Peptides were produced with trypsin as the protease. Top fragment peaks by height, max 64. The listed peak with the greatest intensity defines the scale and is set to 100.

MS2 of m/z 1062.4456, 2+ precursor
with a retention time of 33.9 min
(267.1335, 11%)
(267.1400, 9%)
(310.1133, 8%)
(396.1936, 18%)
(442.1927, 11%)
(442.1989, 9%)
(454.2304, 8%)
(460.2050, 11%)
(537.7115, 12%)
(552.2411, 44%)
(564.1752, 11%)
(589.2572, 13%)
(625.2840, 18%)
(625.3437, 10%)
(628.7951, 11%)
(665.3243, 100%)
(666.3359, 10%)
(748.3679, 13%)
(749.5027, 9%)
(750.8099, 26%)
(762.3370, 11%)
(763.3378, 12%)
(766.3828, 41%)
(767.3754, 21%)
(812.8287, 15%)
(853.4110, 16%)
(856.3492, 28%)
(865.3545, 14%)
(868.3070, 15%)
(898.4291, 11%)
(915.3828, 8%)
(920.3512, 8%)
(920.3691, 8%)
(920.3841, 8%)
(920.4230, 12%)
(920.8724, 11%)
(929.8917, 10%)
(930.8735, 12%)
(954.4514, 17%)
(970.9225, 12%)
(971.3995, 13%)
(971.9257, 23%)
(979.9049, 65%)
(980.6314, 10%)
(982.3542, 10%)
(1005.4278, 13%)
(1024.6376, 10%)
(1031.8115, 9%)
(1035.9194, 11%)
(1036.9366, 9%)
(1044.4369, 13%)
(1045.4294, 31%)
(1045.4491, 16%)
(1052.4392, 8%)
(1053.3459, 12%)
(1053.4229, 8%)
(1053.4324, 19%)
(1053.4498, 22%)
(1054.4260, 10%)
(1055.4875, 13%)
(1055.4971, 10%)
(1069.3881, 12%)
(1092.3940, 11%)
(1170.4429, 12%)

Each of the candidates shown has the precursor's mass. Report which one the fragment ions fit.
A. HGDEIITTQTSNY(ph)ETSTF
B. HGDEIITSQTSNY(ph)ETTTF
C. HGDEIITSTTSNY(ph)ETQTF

C, which is HGDEIITSTTSNY(ph)ETQTF. b and y ions that find a matching peak: 6 for A, 7 for B and 16 for C.

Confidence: fairly high
Ion assignments:
  267.1335 y2
  625.2840 y5
  868.3070 y6
  982.3542 y7
  1069.3881 y8
  1170.4429 y9
  310.1133 b3
  552.2411 b5
  665.3243 b6
  766.3828 b7
  853.4110 b8
  954.4514 b9
  1055.4971 b10
  628.7951 b12++
  865.3545 b15++
  979.9049 b17++
  748.3679 b7-H2O
  856.3492 b15-H2O++
  920.3691 b16-H2O++
  920.8724 b16-NH3++
  971.3995 b17-NH3++
  1053.4324 p-H2O++
  460.2050 internal-ETQT